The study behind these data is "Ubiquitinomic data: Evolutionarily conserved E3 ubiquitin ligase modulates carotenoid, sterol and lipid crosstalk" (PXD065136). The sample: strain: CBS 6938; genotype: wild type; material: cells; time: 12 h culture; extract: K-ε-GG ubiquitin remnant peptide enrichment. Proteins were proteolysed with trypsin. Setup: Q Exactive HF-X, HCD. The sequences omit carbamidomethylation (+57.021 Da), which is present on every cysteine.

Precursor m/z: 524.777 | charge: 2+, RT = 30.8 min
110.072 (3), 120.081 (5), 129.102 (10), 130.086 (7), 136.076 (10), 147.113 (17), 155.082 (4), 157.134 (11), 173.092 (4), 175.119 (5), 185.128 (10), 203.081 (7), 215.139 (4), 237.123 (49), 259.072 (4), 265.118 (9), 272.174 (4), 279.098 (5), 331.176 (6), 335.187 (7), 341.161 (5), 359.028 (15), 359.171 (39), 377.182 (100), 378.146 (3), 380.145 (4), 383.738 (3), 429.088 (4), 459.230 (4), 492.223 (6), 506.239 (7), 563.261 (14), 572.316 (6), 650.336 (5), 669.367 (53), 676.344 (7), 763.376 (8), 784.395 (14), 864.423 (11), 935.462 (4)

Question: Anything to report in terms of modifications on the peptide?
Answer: None.

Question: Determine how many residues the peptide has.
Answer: A total of 10 residues.

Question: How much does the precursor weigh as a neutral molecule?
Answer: The neutral mass is 1047.539 Da, from (m/z − 1.00728) × 2.

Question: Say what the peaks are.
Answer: y1 +K at 147.113, y4 +NCA at 492.223, y5 +A at 563.261, y6 +L at 676.344, y7 +S at 763.376, y8 +T at 864.423, y9 +A at 935.462, b2 +LA at 185.128, y1-H2O at 129.102, y1-NH3 at 130.086, y9-H2O^2 at 459.230, a2 at 157.134

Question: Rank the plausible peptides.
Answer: LATSLANCAK
Est. probability: 0.99

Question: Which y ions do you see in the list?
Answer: y1, y4, y5, y6, y7, y8 and y9.

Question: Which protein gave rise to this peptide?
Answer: 60s ribosomal protein l12 (A0A0F7SSN8), residues 121 to 130.

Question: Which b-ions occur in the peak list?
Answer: b2.